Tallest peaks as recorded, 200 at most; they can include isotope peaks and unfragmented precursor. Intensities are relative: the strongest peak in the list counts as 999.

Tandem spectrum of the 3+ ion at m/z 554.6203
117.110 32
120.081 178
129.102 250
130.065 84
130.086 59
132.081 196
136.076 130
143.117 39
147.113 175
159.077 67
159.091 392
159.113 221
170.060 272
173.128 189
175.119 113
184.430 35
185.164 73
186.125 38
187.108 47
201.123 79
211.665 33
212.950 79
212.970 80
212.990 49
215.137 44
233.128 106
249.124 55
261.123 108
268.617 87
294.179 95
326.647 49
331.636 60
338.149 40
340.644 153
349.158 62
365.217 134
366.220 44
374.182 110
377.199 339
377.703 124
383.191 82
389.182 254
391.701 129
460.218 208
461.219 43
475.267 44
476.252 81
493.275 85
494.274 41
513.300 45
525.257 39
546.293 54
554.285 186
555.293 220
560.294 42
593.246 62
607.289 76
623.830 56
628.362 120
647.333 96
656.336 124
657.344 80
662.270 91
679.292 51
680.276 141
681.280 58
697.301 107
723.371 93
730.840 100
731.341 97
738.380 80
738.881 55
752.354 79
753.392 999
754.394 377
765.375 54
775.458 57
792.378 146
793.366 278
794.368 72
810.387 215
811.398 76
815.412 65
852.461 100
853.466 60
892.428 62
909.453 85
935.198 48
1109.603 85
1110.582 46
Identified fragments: 147.113 is y1+ +K | 294.179 is y2+ +F | 365.217 is y3+ +A | 493.275 is y4+ +Q | 656.336 is y5+ +Y | 753.392 is y6+ +P | 377.199 is y6++ | 852.461 is y7+ +V | 1109.603 is y10+ +GSI | 623.830 is y11++ +H | 738.380 is y14++ +GTA | 697.301 is b7+ | 349.158 is b7++ | 810.387 is b8+ +I | 909.453 is b9+ +V | 129.102 is y1-H2O+ | 130.086 is y1-NH3+ | 475.267 is y4-H2O+ | 476.252 is y4-NH3+ | 546.293 is y10-H2O++ | 679.292 is b7-H2O+ | 792.378 is b8-H2O+ | 159.077 is int GT | 173.128 is int SI-CO | 201.123 is int SI | 233.128 is int PY-CO | 261.123 is int PY | 389.182 is int PYQ | 460.218 is int PYQA | 607.289 is int PYQAF | 120.081 is imm F | 136.076 is imm Y | 159.091 is imm W | 366.220 is y3+ M+1 | 377.703 is y6++ M+1 | 461.219 is int PYQA M+1 | 494.274 is y4+ M+1 | 657.344 is y5+ M+1 | 738.881 is y14++ M+1 | 754.394 is y6+ M+1 | 853.466 is y7+ M+1
Likeliest peptide: WGTAHGSIVPYQAFK
Match confidence: confident, 99%
Lower-ranked matches: n/a
Molecular formula: C79H112N20O20
Precursor mass error: +1.7 ppm
Bond coverage: 11 of 14
Taxon: Bos taurus
Neutral mass: 1660.839 Da

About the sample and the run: The sample material stems from Bos taurus. Recorded for this sample: strain: German Holstein; material: kidney cortex and medulla; medium: total mixed ration, 15% crude protein. The protein sample was treated with trypsin for digestion. MS used: Q Exactive HF.